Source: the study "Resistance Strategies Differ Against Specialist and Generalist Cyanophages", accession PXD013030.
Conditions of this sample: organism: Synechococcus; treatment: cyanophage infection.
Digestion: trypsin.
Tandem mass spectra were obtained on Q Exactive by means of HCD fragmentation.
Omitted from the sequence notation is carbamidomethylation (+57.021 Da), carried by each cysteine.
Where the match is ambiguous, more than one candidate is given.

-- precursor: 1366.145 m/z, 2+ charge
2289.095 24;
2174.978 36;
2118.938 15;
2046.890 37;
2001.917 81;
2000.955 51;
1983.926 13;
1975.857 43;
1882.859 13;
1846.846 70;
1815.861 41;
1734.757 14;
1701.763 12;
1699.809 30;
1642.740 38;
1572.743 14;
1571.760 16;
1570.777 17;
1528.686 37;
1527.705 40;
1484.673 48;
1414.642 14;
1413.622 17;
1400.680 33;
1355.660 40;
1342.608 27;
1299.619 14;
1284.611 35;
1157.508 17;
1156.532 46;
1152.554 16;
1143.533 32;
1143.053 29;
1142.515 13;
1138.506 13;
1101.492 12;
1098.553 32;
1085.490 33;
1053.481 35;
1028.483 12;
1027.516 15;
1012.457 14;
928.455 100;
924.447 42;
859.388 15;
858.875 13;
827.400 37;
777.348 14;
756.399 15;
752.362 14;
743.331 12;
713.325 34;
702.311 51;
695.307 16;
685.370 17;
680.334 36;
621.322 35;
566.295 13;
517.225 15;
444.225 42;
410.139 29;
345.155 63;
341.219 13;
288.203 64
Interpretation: SAWVLGAAEGFDGDAGEAVTFNYDLR - 0.99
Elemental formula: C122H175N31O41
Calculated mass: 2730.2562 Da
Share of listed intensity explained: 44%
Cleavages seen: 17 of 25
Measured neutral mass: 2730.275 Da
Order not shown by the fragments: S1-W3, G6-A7, G10-F11, G13-D14, G16-E17, Y23-D24, L25-R26
Assignments:
* 288.203 = y2
* 341.219 = internal VLGA
* 345.155 = b3
* 444.225 = b4
* 566.295 = y4
* 680.334 = y5
* 685.370 = b7
* 756.399 = b8
* 827.400 = y6
* 924.447 = b10-H2O
* 928.455 = y7
* 1027.516 = y8
* 1098.553 = y9
* 1284.611 = y11
* 1355.660 = y12
* 1527.705 = y14
* 1642.740 = y15
* 1846.846 = y17
* 1975.857 = y18
* 2046.890 = y19
* 2174.978 = y21